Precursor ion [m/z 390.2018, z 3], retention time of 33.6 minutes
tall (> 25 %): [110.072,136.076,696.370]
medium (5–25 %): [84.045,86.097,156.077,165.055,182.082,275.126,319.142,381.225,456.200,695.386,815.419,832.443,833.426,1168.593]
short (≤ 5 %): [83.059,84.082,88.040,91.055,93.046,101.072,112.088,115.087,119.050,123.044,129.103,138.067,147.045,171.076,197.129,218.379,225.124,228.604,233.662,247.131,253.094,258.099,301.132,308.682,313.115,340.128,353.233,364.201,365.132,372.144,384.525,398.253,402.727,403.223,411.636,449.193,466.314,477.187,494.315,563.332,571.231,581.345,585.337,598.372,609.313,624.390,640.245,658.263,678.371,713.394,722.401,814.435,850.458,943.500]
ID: QLRISDHHY
Assignment confidence: confident, 99%
Also possible: none close
Mods: none; Chemical formula: C51H77N17O15; Backbone bonds with an ion: 6 of 8; Species: Homo sapiens; Precursor neutral mass: 1167.584 Da
Fragment annotation:
ion	m/z
immonium Q-NH3	84.05
immonium L/I	86.10
immonium D	88.04
a1	101.07
immonium H	110.07
immonium R-NH3	112.09
immonium Y	136.08
y1	182.08
b2-NH3	225.12
y3^2	228.60
int. HH-CO	247.13
int. DH	253.09
int. HH	275.13
y2-H2O	301.13
y2	319.14
int. SDH	340.13
b3-NH3	381.23
parent-NH3^3	384.53
b3	398.25
y3	456.20
int. SDHH	477.19
b4-NH3	494.32
y4	571.23
b5-NH3	581.35
b5	598.37
y5-H2O	640.25
y5	658.26
b6-H2O	695.39
b6-NH3	696.37
b6	713.39
b7-H2O	832.44
b7-NH3	833.43
b7	850.46
parent	1168.59

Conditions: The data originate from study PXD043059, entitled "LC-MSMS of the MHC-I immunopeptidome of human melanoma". Taxon: Homo sapiens. Sample details: extract: MHC class I immunoprecipitated peptides. These are peptides measured without any protease digest. The data come from orbitrap.